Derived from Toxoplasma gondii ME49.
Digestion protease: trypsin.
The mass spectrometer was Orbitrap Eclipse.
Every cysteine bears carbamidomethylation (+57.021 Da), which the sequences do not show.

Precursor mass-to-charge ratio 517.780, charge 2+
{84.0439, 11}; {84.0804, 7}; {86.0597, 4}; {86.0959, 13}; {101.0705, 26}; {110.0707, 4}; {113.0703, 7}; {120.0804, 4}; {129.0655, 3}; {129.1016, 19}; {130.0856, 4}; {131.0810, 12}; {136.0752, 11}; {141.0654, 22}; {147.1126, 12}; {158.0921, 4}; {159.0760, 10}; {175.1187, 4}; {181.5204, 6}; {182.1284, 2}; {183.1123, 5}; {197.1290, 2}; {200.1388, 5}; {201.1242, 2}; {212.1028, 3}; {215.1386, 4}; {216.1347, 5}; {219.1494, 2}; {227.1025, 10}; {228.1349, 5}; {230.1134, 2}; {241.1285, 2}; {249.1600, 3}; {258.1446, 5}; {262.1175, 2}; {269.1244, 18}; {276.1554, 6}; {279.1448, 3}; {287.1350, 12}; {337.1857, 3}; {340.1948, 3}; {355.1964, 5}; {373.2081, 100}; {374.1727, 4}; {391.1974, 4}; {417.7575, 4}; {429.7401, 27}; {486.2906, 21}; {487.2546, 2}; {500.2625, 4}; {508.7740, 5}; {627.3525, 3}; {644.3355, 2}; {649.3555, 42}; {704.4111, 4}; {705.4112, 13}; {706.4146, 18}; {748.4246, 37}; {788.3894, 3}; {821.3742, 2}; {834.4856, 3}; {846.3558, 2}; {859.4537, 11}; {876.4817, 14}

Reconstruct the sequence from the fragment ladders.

Precursor neutral mass is 1033.545 Da (m/z 517.780, charge state 2+).

y ladder, read from the C-terminal end, beginning with water plus a proton (19.018):
y1 147.1126: +128.0948 = K
y2 276.1554: +129.0428 = E
y3 373.2081: +97.0527 = P
y4 486.2906: +113.0825 = L/I
y5 649.3555: +163.0649 = Y
y6 748.4246: +99.0691 = V
y7 876.4817: +128.0571 = Q
Step from the last y ion to MH+: 158.07 = tentatively A + S, or G + T, order unknown

b series (read from the N-terminus; start 1.007, a proton):
b2 159.0760: +158.0687 = tentatively A + S, or G + T, order unknown
b3 287.1350: +128.0590 = Q

So far the sequence reads [158.0687 Da]QVYLPEK, with masses in place of the unread parts. Any L could be I.

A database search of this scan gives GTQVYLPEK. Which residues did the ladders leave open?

158.0687: GT, 158.069 by calculation
The peptide's calculated mass is 1033.544 Da.

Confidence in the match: very high
Fragment annotation: y1 (147.1126), y2 (276.1554), y3 (373.2081), y4 (486.2906), y5 (649.3555), y6 (748.4246), y7 (876.4817), b2 (159.0760), b3 (287.1350), y1-H2O (129.1016), y1-NH3 (130.0856), y2-H2O (258.1446), y3-H2O (355.1964), y7-NH3 (859.4537), y7-H2O(2+) (429.7401), b2-H2O (141.0654), b3-H2O (269.1244), b6-H2O (644.3355), a2 (131.0810), p-H2O(2+) (508.7740), int(QV-CO) (200.1388), int(TQ-H2O) (212.1028), int(PE) (227.1025), int(QV) (228.1349), int(TQ) (230.1134), int(QVY) (391.1974), immonium E-H2O (84.0439), immonium K-NH3 (84.0804), immonium L/I (86.0959), immonium Q (101.0705), immonium Y (136.0752)